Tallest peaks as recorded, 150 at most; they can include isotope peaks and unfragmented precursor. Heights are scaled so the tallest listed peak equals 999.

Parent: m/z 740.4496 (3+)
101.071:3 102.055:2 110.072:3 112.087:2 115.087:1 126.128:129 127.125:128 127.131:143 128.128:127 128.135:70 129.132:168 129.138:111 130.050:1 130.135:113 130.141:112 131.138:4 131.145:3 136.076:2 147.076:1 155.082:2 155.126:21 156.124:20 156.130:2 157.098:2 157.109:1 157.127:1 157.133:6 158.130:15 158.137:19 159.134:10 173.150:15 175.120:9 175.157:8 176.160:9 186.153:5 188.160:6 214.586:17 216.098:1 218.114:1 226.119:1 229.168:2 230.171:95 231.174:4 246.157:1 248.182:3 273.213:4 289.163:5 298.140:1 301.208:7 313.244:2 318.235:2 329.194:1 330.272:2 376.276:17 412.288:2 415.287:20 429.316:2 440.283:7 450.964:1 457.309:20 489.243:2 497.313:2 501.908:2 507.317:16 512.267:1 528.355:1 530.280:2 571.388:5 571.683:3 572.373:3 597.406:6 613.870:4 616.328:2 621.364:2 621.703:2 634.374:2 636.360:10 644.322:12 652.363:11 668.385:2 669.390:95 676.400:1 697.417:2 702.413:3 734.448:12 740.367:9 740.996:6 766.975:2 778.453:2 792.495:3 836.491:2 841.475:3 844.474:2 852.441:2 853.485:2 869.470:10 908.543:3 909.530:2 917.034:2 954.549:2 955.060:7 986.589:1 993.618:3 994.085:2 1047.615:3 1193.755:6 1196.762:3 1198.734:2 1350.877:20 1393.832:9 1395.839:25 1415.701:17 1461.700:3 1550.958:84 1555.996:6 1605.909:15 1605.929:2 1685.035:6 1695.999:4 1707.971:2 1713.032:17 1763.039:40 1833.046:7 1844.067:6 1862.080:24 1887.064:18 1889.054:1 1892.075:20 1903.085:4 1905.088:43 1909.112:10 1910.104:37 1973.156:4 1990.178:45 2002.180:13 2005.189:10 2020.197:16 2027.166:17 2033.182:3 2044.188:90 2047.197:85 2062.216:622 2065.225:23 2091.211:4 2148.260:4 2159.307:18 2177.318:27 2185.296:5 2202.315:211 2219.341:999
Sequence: (+229.16)-ARPDAEK(+229.16)K(+229.16)EMK(+229.16) 0.90
PTMs: a TMT 6/10/11-plex tag on the N-terminus, a TMT 6/10/11-plex tag on K7, a TMT 6/10/11-plex tag on K8 and a TMT 6/10/11-plex tag on K11
Molecular formula: C86[13C]16H175N21[15N]4O26S
Species: Homo sapiens
Observed mass: 2218.327 Da
Order taken from the database: P3-D4, A5-E6
Peak identities: 2219.341 -> precursor; 129.132 -> reporter; 127.131 -> reporter; 126.128 -> reporter; 127.125 -> reporter; 128.128 -> reporter; 130.135 -> reporter; 130.141 -> reporter; 129.138 -> reporter; 669.390 -> b4; 230.171 -> whole tag; 1550.958 -> y7; 128.135 -> reporter; 1763.039 -> y9; 457.309 -> b2; 1350.877 -> y5; 1713.032 -> b9; 376.276 -> y1; 507.317 -> y2; 734.448 -> precursor-18^3; 652.363 -> b4-17; 869.470 -> b6; 636.360 -> y3; 301.208 -> b1; 440.283 -> b2-17; 1685.035 -> a9; 1844.067 -> b10; 231.174 -> whole tag 13C; 273.213 -> a1; 613.870 -> b7^2; 131.138 -> reporter; 1695.999 -> b9-17; 993.618 -> y4; 841.475 -> a6; 792.495 -> b8^2; 131.145 -> reporter; 102.055 -> immonium E; 497.313 -> y4^2; 112.087 -> immonium R-17; 766.975 -> y7-18^2; 852.441 -> b6-17; 429.316 -> a2

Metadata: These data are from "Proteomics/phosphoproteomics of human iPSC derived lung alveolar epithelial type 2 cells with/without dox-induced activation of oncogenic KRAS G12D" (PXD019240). Source species: Homo sapiens. Cleaved with trypsin. Acquisition instrument: Q Exactive HF-X. Multiply charged fragments may be listed at their singly charged m/z, since the data were charge-deconvoluted.